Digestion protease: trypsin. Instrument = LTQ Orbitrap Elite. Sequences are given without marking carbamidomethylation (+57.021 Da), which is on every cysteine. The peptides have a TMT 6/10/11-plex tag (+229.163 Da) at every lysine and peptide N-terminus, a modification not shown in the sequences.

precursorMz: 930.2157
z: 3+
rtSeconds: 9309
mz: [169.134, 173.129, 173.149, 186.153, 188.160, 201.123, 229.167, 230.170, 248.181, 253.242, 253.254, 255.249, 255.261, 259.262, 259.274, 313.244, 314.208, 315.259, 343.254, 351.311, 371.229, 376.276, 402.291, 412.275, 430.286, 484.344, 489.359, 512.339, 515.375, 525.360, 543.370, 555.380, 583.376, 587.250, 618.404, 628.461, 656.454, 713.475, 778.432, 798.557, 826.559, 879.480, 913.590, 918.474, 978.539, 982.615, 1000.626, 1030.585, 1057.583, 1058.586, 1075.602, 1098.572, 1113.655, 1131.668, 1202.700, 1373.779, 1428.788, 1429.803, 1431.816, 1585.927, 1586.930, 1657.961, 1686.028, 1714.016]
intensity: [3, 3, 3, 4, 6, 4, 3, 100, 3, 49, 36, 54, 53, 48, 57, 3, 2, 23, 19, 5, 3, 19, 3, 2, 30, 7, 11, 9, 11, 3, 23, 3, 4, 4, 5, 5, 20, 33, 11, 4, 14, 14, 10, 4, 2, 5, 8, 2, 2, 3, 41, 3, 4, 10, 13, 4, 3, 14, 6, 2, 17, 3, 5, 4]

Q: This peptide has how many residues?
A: It has 20 residues.

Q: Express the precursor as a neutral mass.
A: Result 2787.625 Da; calc: (m/z − 1.00728) × 3.

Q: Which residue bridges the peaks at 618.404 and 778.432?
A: Between the peaks lies a gap of 160.028, matching cysteine (C) with carbamidomethylation, for which the residue mass is 160.031.

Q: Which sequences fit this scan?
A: ISLLGLSSMAPGKPVTCEIK
Estimated confidence: 99%

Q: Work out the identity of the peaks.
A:
376.276 y_1
489.359 y_2
618.404 y_3
778.432 y_4
879.480 y_5
978.539 y_6
1075.602 y_7
1586.930 y_10
1657.961 y_11
343.254 b_1
430.286 b_2
543.370 b_3
656.454 b_4
713.475 b_5
826.559 b_6
913.590 b_7
1000.626 b_8
1131.668 b_9
1202.700 b_10
1057.583 y_7-H2O
412.275 b_2-H2O
525.360 b_3-H2O
982.615 b_8-H2O
1113.655 b_9-H2O
315.259 a_1
402.291 a_2
515.375 a_3
628.461 a_4
173.129 internal-SL-CO
201.123 internal-SL
314.208 internal-SLL
371.229 internal-SLLG
512.339 internal-PGK
583.376 internal-APGK
587.250 internal-PVTCE
230.170 cleaved tag
1058.586 y_7-H2O iso1

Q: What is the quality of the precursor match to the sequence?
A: Using the theoretical m/z of 930.2143, one obtains an error of +1.5 ppm.

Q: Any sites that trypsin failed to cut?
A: No, none.

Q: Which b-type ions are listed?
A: b1, b2, b3, b4, b5, b6, b7, b8, b9 and b10.